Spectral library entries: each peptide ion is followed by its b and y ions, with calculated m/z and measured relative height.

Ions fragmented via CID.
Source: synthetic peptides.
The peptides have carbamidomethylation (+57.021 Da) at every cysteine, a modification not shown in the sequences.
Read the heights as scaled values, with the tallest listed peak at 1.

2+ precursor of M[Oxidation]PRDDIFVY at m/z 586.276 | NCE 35
495.7393  1.00 b8++
891.4029  0.30 b7
990.4713  0.25 b8
446.2051  0.16 b7++
182.0812  0.12 y1
281.1496  0.09 y2
744.3345  0.07 b6
428.2180  0.03 y3
464.2322  0.03 y7++
516.2235  0.02 b4
512.7585  0.02 y8++
631.2504  0.01 b5
771.3560  0.01 y6
401.1966  0.01 b3
316.1288  0.01 b5++
1024.5098  0.01 y8
927.4570  0.01 y7
656.3290  0.01 y5
245.0954  0.01 b2

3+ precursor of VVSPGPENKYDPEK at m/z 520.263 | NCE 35
680.8226  1.00 y12++
637.3066  0.18 y11++
199.1441  0.13 b2
454.7455  0.13 b9++
730.3568  0.06 y13++
373.2082  0.06 y3
286.1761  0.05 b3
588.7802  0.03 y10++
593.7906  0.03 b11++
447.2218  0.02 y7++
560.2695  0.02 y9++
511.7431  0.01 y8++
651.2985  0.01 y5
187.1077  0.01 y3++
666.3457  0.01 b7
706.8383  0.01 b13++
488.2351  0.01 y4
440.2504  0.01 b5
780.3887  0.01 b8
326.1529  0.01 y5++
893.4363  0.01 y7
779.3934  0.01 y6
536.2771  0.01 b10++
383.2289  0.01 b4
244.6212  0.01 y4++
537.3031  0.01 b6
147.1128  0.01 y1
276.1554  0.01 y2
1176.5531  0.01 y10
908.4836  0.01 b9
1119.5317  0.01 y9

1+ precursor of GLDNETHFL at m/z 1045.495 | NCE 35
914.4003  1.00 b8
767.3318  0.40 b7
760.3624  0.10 y6
416.2292  0.09 y3
875.3893  0.07 y7
517.2769  0.07 y4
630.2729  0.01 b6
646.3195  0.01 y5
529.2253  0.01 b5
400.1827  0.01 b4
988.4734  0.01 y8

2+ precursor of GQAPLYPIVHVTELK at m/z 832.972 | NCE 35
704.9136  1.00 y12++
1035.6198  0.84 y9
740.4321  0.36 y13++
630.3246  0.18 b6
1198.6830  0.15 y10
1408.8198  0.12 y12
726.4145  0.09 y6
599.8452  0.06 y10++
939.5298  0.04 b9
1405.7474  0.03 b13
1175.6571  0.03 b11
727.3774  0.03 b7
490.2871  0.03 y4
825.4828  0.02 y7
467.2613  0.02 b5
589.3555  0.02 y5
759.9194  0.02 b14++
1311.7671  0.02 y11
1518.8315  0.02 b14
1479.8569  0.02 y13
1076.5887  0.02 b10
938.5670  0.02 y8
656.3872  0.02 y11++
260.1969  0.02 y2
518.3135  0.01 y9++
804.4614  0.01 y14++
257.1244  0.01 b3
1276.7048  0.01 b12
703.3774  0.01 b13++
389.2395  0.01 y3
354.1772  0.01 b4
413.2451  0.01 y7++
840.4614  0.01 b8
588.3322  0.01 b11++

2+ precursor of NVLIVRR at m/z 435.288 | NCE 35
695.4563  1.00 b6
328.7319  0.99 y5++
175.1190  0.93 y1
656.4566  0.75 y5
327.2027  0.70 b3
543.3726  0.63 y4
214.1186  0.56 b2
378.2661  0.25 y6++
331.2201  0.21 y2
430.2885  0.19 y3
272.1899  0.10 y4++
440.2867  0.07 b4
539.3552  0.06 b5
348.2318  0.01 b6++
755.5250  0.01 y6

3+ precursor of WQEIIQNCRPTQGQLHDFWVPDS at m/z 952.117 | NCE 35
1269.1107  1.00 b20++
1219.5765  0.10 b19++
318.1296  0.08 y3
1149.5397  0.04 y19++
1206.0817  0.03 y20++
1126.5369  0.02 b18++
1092.9976  0.02 y18++
813.8810  0.02 y14++
1028.9684  0.02 y17++
417.1980  0.01 y4
926.9598  0.01 b15++
870.4177  0.01 b14++
1053.0027  0.01 b17++
995.4893  0.01 b16++
971.9468  0.01 y16++
1228.5891  0.01 b9
798.4145  0.01 b6
557.2719  0.01 b4
444.1878  0.01 b3
765.3546  0.01 y13++
315.1452  0.01 b2
777.8777  0.01 b12++
1317.6372  0.01 b21++
865.3727  0.01 y7
1334.6323  0.01 y22++
750.3457  0.01 y6
806.3884  0.01 b13++
1072.4880  0.01 b8
1243.5742  0.01 y10
1325.6420  0.01 b10
1002.4316  0.01 y8
670.3559  0.01 b5
1115.5156  0.01 y9
1300.5957  0.01 y11
603.2773  0.01 y5
558.2615  0.01 y9++
663.3246  0.01 b10++
1428.6543  0.01 y12
1626.7546  0.01 y14
1426.6896  0.01 b11
1375.1506  0.01 b22++
1611.7697  0.01 b13
1529.7019  0.01 y13
622.2908  0.01 y10++
1739.8282  0.01 b14
1554.7482  0.01 b12
1852.9122  0.01 b15
1989.9712  0.01 b16

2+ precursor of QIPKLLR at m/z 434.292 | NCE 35
626.4348  1.00 y5
313.7210  0.18 y5++
242.1499  0.15 b2
401.2871  0.04 y3
175.1190  0.02 y1
288.2030  0.02 y2
370.2631  0.02 y6++
529.3820  0.01 y4
693.4658  0.01 b6
339.2027  0.01 b3
347.2365  0.01 b6++
580.3817  0.01 b5
739.5189  0.01 y6
467.2976  0.01 b4
265.1947  0.01 y4++
290.6945  0.01 b5++

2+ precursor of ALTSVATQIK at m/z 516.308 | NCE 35
560.3402  1.00 y5
847.4883  0.52 y8
472.2766  0.36 b5
424.2478  0.34 y8++
746.4407  0.22 y7
885.5040  0.20 b9
659.4086  0.19 y6
543.3137  0.17 b6
388.2554  0.12 y3
286.1761  0.10 b3
185.1284  0.10 b2
260.1969  0.08 y2
772.4199  0.08 b8
644.3614  0.07 b7
480.7899  0.04 y9++
373.2082  0.04 b4
147.1128  0.02 y1
330.2080  0.01 y6++
960.5724  0.01 y9

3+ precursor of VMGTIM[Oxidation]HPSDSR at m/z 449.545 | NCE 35
558.7587  1.00 y10++
231.1162  0.09 b2
624.2790  0.09 y11++
262.1510  0.05 y2
543.2413  0.04 b10++
479.7242  0.03 y8++
530.2480  0.03 y9++
423.1822  0.03 y7++
561.2627  0.01 y5
288.1376  0.01 b3
389.1853  0.01 b4
377.1779  0.01 y3
349.6645  0.01 y6++
281.1350  0.01 y5++
502.2694  0.01 b5
175.1190  0.01 y1
786.3637  0.01 b7
698.3217  0.01 y6
232.6086  0.01 y4++
464.2100  0.01 y4
393.6855  0.01 b7++
649.3048  0.01 b6
845.3571  0.01 y7
189.0926  0.01 y3++

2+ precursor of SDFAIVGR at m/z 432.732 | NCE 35
331.2088  1.00 y3
331.7029  1.00 y6++
444.2929  0.69 y4
534.2559  0.50 b5
662.3984  0.49 y6
515.3300  0.49 y5
421.1718  0.41 b4
232.1404  0.27 y2
350.1347  0.27 b3
633.3243  0.22 b6
203.0663  0.19 b2
175.1190  0.19 y1
258.1686  0.04 y5++
690.3457  0.02 b7
389.2163  0.01 y7++
777.4254  0.01 y7
222.6501  0.01 y4++

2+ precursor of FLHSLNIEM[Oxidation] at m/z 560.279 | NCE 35
954.5043  1.00 b8
825.4617  0.71 b7
295.0958  0.24 y2
712.3777  0.20 b6
166.0532  0.17 y1
408.1799  0.14 y3
598.3348  0.11 b5
522.2228  0.10 y4
477.7558  0.07 b8++
398.2187  0.07 b3
722.3389  0.05 y6
859.3978  0.04 y7
485.2507  0.03 b4
486.7446  0.02 y8++
413.2345  0.02 b7++
635.3069  0.01 y5
261.1598  0.01 b2
430.2025  0.01 y7++
243.1290  0.01 b4++
972.4819  0.01 y8

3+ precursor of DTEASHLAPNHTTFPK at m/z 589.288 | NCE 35
775.3915  1.00 y14++
710.8702  0.71 y13++
471.2456  0.54 y8++
675.3517  0.43 y12++
825.3737  0.34 b8
631.8356  0.27 y11++
506.7642  0.25 y9++
941.4839  0.22 y8
754.3366  0.18 b7
563.3062  0.14 y10++
761.8497  0.13 b14++
244.1656  0.11 y2
730.3882  0.10 y6
637.7916  0.09 b12++
492.2816  0.08 y4
1012.5211  0.08 y9
217.0819  0.08 b2
1036.4694  0.07 b10
365.6978  0.07 y6++
641.2526  0.06 b6
346.1245  0.04 b3
391.2340  0.04 y3
844.4312  0.04 y7
413.1905  0.03 b8++
593.3293  0.03 y5
417.1616  0.03 b4
1125.6051  0.02 y10
504.1936  0.02 b5
518.7383  0.02 b10++
422.7192  0.01 y7++
377.6719  0.01 b7++
321.1299  0.01 b6++
922.4265  0.01 b9
196.1206  0.01 y3++
1173.5283  0.01 b11
297.1683  0.01 y5++
1375.6237  0.01 b13